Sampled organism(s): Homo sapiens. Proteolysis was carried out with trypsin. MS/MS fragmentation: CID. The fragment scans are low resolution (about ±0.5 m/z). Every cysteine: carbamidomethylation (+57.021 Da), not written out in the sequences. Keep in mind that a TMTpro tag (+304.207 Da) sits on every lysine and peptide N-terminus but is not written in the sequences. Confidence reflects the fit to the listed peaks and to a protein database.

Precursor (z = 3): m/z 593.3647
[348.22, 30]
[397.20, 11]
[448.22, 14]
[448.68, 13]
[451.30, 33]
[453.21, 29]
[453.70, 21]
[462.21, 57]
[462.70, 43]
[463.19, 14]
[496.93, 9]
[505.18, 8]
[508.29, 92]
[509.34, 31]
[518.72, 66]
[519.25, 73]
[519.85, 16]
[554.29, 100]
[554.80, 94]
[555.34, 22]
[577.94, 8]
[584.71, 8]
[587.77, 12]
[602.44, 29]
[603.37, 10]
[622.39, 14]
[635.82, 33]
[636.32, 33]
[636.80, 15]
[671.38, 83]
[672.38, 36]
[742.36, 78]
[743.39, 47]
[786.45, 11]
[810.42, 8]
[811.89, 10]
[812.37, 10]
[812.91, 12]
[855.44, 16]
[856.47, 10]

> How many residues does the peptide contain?
11 amino acid residues.

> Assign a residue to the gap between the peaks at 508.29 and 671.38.
Taking the difference yields 163.09, in agreement with tyrosine (Y), residue mass 163.06.

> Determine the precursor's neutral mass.
That works out to 1777.072 Da: (m/z − 1.00728) × 3.

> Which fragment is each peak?
554.29 b8^2+, 508.29 y2, 671.38 y3, 742.36 y4, 519.25 b7^2+, 462.21 b6^2+, 743.39 y4 isotope, 672.38 y3 isotope, 635.82 b9^2+, 451.30 y1, 509.34 y2 isotope, 348.22 a1, 453.21 b6-H2O^2+, 602.44 b3, 855.44 y5, 786.45 b5, 856.47 y5 isotope, 603.37 b3 isotope, 496.93 y6^2+

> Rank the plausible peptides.
AIIPSHLAYGK
Confidence: secure, 99%